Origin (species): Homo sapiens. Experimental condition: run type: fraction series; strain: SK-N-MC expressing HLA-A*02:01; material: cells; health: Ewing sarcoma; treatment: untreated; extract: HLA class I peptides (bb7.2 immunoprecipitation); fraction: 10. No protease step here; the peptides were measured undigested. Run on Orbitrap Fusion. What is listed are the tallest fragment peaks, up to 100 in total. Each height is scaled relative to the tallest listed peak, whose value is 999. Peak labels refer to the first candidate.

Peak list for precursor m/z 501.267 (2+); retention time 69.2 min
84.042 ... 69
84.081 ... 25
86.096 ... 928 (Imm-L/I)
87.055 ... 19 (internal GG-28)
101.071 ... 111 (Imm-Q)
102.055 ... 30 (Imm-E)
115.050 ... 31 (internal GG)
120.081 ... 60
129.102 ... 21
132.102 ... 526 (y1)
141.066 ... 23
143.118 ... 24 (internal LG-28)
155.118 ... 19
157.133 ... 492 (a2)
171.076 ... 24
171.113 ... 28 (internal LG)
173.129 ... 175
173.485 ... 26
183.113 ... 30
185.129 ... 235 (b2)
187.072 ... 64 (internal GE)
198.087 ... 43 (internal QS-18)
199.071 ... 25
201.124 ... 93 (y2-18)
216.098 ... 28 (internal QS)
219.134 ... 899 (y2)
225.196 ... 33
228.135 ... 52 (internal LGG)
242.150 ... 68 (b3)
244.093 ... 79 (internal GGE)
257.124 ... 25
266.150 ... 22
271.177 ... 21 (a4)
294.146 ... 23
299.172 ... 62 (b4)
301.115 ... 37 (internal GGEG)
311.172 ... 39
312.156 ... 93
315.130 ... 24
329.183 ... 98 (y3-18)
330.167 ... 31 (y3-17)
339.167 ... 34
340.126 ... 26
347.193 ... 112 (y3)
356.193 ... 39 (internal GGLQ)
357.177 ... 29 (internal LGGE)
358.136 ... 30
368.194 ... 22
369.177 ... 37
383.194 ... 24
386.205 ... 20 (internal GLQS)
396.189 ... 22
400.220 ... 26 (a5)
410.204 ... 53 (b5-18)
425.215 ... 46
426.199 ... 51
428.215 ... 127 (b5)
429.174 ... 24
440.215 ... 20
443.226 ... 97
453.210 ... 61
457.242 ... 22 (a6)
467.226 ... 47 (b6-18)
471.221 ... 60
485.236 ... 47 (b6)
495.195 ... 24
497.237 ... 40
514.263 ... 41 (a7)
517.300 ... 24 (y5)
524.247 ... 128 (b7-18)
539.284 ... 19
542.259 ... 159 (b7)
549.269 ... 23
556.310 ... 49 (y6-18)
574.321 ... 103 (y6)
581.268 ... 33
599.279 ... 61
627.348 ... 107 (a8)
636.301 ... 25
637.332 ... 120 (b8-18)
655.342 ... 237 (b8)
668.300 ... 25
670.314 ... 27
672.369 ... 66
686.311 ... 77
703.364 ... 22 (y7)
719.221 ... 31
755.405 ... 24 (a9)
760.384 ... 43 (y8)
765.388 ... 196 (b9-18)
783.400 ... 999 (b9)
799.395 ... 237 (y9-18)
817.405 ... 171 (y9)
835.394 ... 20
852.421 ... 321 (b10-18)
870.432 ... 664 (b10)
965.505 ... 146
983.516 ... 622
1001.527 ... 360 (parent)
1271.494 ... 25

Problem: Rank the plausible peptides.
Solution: ALGGEGGLQSL [99%]

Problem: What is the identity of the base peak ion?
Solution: The peak at m/z 783.400 is b9: the first 9 residues (ALGGEGGLQ), charge 1+.

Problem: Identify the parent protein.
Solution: Proteasomal ubiquitin receptor ADRM1 (ADRM1, Q16186), residues 149 to 159.